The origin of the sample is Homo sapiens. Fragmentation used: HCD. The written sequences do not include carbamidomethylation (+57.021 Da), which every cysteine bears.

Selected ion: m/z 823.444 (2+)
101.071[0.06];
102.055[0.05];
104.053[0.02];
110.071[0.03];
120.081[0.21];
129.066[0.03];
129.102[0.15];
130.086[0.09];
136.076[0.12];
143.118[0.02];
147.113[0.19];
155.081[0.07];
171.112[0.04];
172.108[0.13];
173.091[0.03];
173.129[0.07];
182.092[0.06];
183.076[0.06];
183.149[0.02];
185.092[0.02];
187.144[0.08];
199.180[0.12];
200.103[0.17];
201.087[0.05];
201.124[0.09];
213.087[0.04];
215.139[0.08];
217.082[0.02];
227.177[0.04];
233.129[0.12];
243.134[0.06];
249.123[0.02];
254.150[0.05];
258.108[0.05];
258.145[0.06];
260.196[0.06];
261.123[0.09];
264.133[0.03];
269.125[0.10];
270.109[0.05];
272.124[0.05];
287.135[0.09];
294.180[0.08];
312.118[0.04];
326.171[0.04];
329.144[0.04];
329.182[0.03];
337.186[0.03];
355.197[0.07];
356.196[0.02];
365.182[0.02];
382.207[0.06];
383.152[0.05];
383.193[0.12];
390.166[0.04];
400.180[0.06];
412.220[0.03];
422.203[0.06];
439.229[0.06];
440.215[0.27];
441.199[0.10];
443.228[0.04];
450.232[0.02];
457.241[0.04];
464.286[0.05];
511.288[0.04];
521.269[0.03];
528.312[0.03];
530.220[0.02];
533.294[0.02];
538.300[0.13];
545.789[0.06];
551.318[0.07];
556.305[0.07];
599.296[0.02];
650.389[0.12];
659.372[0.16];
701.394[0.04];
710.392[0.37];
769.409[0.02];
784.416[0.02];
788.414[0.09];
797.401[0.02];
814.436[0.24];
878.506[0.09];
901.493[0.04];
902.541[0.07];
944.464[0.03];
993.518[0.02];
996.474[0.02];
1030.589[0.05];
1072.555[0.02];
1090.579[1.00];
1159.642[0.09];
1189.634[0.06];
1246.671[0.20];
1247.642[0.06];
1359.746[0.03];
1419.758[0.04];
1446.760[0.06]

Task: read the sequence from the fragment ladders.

Converting the precursor at m/z 823.444 (2+) to neutral mass gives 1644.873 Da.

y series, read from the C-terminus, starting from water plus a proton (19.018):
y1 147.113: +128.095 = K
y2 294.180: +147.067 = F
y4 464.286: +170.106 = a gap that fits A + V, or G + L/I (order open)
y5 551.318: +87.032 = S
y6 650.389: +99.071 = V
y8 878.506: +228.117 = a gap that fits D + L/I, or E + V (order open)
y9 993.518: +115.012 = D
y10 1090.579: +97.061 = P
y11 1189.634: +99.055 = V
y12 1246.671: +57.037 = G
y13 1359.746: +113.075 = L/I
y14 1446.760: +87.014 = S
What remains between the final y ion and the whole peptide (MH+)? 199.12 = a gap that fits A + K (order open)

b ladder as read from the N-terminus, with a proton (1.007) as the base:
b2 200.103: +199.096 = a gap that fits A + Q (order open)
b3 287.135: +87.032 = S
b5 457.241: +170.106 = a gap that fits A + V, or G + L/I (order open)
b6 556.305: +99.064 = V

These steps get as far as {199.096}SLGVPD{228.117}VS{170.106}FK, leaving the gaps open. I and L are not distinguished.

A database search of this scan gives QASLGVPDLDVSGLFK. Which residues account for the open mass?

QA accounts for the 199.096 gap (calc. 199.096).
LD accounts for the 228.117 gap (calc. 228.111).
GL accounts for the 170.106 gap (calc. 170.106).
The whole peptide comes to 1644.872 Da, against 1644.873 measured.

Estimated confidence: very strong
Identified fragments:
a_1	101.071
F immonium	120.081
y_1-H2O	129.102
y_1-NH3	130.086
int(LG-CO)	143.118
y_1	147.113
int(LG)	171.112
a_2	172.108
int(SL-CO)	173.129
b_2-H2O	182.092
b_2-NH3	183.076
int(PD-CO)	185.092
b_2	200.103
int(SL)	201.124
int(PD)	213.087
int(GVP)	254.150
int(SLG)	258.145
b_3-H2O	269.125
b_3-NH3	270.109
b_3	287.135
y_2	294.180
int(PDL)	326.171
int(ASLG)	329.182
b_4-H2O	382.207
b_4-NH3	383.193
b_5-H2O	439.229
b_5-NH3	440.215
int(PDLD)	441.199
b_5	457.241
y_4	464.286
a_6	528.312
b_6-H2O	538.300
y_10^2+	545.789
y_5	551.318
b_6	556.305
y_6	650.389
parent-H2O^2+	814.436
y_8	878.506
y_9	993.518
y_10-H2O	1072.555
y_10	1090.579
y_11	1189.634
y_12	1246.671
y_13	1359.746
y_14	1446.760